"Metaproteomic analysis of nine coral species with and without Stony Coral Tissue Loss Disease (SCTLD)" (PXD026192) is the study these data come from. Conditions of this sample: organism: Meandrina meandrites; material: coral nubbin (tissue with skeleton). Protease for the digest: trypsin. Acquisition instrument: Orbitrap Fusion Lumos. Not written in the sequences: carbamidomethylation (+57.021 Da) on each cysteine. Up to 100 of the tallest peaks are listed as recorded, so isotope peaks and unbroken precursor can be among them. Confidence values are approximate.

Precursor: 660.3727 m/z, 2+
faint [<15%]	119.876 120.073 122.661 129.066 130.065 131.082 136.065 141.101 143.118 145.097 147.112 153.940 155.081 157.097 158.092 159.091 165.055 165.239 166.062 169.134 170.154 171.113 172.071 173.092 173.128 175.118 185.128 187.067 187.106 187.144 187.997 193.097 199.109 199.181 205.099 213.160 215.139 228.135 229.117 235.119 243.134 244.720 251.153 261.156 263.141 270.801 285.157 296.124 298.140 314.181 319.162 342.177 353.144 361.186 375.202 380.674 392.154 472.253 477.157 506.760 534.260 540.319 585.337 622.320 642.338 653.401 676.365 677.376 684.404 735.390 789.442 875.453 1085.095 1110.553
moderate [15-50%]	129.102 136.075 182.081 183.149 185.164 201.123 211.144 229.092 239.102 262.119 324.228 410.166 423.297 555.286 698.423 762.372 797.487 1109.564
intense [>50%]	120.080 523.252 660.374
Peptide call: FNLPLLVLGGGGY (50%) or FNIPLLVLGGGGY (50%)
Neutral mass: 1318.731 Da
Labelled peaks, taking the likeliest candidate: 182.08 y1+ +Y | 239.10 y2+ +G | 296.12 y3+ +G | 353.14 y4+ +G | 410.17 y5+ +G | 523.25 y6+ +L | 622.32 y7+ +V | 262.12 b2+ +FN | 375.20 b3+ +L | 472.25 b4+ +P | 585.34 b5+ +L | 698.42 b6+ +L | 797.49 b7+ +V | 660.37 prec++ | 172.07 int(GGG) | 228.14 int(LGG) | 229.09 int(GGGG) | 285.16 int(LGGG) | 324.23 int(LPL) | 423.30 int(PLLV) | 120.08 imm(F) | 136.08 imm(Y)